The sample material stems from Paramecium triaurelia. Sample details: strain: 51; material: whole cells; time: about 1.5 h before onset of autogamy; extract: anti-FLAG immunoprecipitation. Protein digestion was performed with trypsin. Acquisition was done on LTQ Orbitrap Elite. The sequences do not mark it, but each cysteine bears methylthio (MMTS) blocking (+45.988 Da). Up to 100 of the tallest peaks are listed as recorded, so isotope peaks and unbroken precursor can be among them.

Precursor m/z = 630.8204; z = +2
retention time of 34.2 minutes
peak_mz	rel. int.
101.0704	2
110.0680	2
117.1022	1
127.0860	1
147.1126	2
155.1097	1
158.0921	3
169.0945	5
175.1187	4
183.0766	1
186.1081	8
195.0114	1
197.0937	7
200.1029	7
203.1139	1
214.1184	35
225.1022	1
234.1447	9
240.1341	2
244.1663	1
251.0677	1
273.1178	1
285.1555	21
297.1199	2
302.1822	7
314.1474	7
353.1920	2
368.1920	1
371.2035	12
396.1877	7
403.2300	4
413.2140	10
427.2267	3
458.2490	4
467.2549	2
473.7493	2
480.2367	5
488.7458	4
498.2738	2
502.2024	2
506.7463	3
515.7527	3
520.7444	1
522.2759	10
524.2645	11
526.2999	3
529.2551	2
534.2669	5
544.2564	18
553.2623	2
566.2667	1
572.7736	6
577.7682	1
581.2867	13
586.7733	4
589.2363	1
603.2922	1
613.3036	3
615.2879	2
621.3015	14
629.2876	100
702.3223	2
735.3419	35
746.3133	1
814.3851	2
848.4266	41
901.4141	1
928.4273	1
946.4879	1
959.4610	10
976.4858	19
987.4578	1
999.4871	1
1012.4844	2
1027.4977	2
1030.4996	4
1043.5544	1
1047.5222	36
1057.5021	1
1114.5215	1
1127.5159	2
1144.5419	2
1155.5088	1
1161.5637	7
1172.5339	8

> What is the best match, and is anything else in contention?
VNAQINSYHSK, secure, 99%

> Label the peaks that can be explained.
Imm-Q at 101.07, y1 at 147.11, b2-NH3 at 197.09, internal-AQ at 200.10, b2 at 214.12, y2 at 234.14, b3 at 285.16, internal-NAQ at 314.15, y3-H2O at 353.19, y3 at 371.20, b4-NH3 at 396.19, b4 at 413.21, internal-NAQI at 427.23, y8-NH3++ at 480.24, y8++ at 488.75, internal-NSYH at 502.20, y9-NH3++ at 515.75, y9++ at 524.26, b5 at 526.30, y4 at 534.27, y10-NH3++ at 572.77, y10++ at 581.29, y5-H2O at 603.29, y5 at 621.30, y6 at 735.34, y7 at 848.43, y8-NH3 at 959.46, y8 at 976.49, b9 at 1027.50, y9-NH3 at 1030.50, y9 at 1047.52, b10 at 1114.52, y10-NH3 at 1144.54, y10 at 1161.56

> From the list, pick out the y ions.
y1, y2, y3, y4, y5, y6, y7, y8, y9 and y10.

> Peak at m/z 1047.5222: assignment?
The annotation at m/z 1047.5222 is y9, which stands for the last 9 residues (AQINSYHSK), charge 1+.